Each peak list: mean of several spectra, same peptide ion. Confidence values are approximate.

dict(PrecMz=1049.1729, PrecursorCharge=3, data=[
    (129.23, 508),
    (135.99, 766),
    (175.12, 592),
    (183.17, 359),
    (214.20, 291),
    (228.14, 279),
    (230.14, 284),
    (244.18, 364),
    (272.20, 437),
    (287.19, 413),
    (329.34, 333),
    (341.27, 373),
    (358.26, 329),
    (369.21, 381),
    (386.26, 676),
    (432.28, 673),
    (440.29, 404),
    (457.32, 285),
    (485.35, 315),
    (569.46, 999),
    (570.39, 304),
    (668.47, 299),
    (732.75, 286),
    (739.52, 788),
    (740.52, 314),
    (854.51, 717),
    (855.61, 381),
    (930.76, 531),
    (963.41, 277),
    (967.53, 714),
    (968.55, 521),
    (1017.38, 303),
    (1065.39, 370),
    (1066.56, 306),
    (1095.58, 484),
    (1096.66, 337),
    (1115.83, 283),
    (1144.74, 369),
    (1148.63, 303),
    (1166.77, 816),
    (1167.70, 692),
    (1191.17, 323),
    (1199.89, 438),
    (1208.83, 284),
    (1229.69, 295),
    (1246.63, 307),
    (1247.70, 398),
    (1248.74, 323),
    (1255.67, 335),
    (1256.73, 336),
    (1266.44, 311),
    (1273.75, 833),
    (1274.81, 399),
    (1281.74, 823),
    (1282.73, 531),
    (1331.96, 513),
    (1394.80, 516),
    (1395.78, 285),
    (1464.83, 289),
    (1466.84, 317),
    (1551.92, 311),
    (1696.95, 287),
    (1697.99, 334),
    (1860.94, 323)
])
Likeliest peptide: VNDGVMDQGTGLVYGNMLDAQLDAVHSAVR
Certainty: 99%
Mods: none
Formula: C132H213N39O46S2
Bonds covered: 19 of 29
Fragment assignments:
135.99,immonium Y
175.12,y1
214.20,b2
329.34,b3
369.21,b4-NH3
386.26,b4
432.28,y4
457.32,a5
485.35,b5
569.46,y5
570.39,y5 iso1
668.47,y6
739.52,y7
740.52,y7 iso1
854.51,y8
855.61,y8 iso1
930.76,y17++
967.53,y9
968.55,y9 iso1
1017.38,b10 or b20-H2O++
1065.39,y20++
1095.58,y10
1096.66,y10 iso1
1115.83,y21++
1166.77,y11
1167.70,y11 iso1
1281.74,y12
1282.73,y12 iso1
1394.80,y13
1395.78,y13 iso1
1466.84,y28++
1696.95,y16
1697.99,y16 iso1

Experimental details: Sample: Zea mays. Peptide fragmentation: HCD. Fragment m/z values are accurate only to about 0.5.